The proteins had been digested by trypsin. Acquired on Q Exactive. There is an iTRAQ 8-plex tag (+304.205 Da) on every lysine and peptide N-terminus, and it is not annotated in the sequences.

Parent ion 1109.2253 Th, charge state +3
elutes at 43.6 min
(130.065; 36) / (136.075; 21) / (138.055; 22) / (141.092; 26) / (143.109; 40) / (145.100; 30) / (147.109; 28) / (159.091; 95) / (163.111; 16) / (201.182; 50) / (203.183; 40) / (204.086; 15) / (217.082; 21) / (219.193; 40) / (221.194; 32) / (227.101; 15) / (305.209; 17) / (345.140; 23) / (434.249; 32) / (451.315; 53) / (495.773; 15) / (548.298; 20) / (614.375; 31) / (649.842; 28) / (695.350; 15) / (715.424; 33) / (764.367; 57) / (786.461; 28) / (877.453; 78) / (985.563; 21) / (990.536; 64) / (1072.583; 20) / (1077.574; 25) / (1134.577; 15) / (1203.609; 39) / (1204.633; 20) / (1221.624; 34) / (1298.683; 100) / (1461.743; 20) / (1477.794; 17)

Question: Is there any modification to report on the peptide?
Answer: No, nothing to report.

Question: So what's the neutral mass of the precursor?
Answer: 3324.654 Da, i.e. (m/z − 1.00728) × 3.

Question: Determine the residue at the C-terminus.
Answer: K = lysine.

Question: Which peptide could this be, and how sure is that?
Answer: ENSEILSGSWSEQLYPEGTQATYK
Reliability: 99%

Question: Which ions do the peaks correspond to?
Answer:
451.315 → y1
614.375 → y2
715.424 → y3
786.461 → y4
1072.583 → y7
1298.683 → y9
649.842 → y9^2
1461.743 → y10
434.249 → b1
548.298 → b2
764.367 → b4
877.453 → b5
990.536 → b6
1077.574 → b7
1134.577 → b8
1221.624 → b9
1203.609 → b9-H2O
217.082 → SE internal
227.101 → PE internal
345.140 → SEQ internal
136.075 → imm Y
159.091 → imm W
305.209 → intact tag

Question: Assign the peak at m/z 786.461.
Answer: It is y4 at m/z 786.461: the last 4 residues (ATYK), charge 1+.

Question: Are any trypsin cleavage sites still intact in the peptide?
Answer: It has none.

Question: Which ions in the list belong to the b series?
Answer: b1, b2, b4, b5, b6, b7, b8 and b9.

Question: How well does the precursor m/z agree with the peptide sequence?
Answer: m/z calculated: 1109.2277. Resulting error: -2.1 ppm.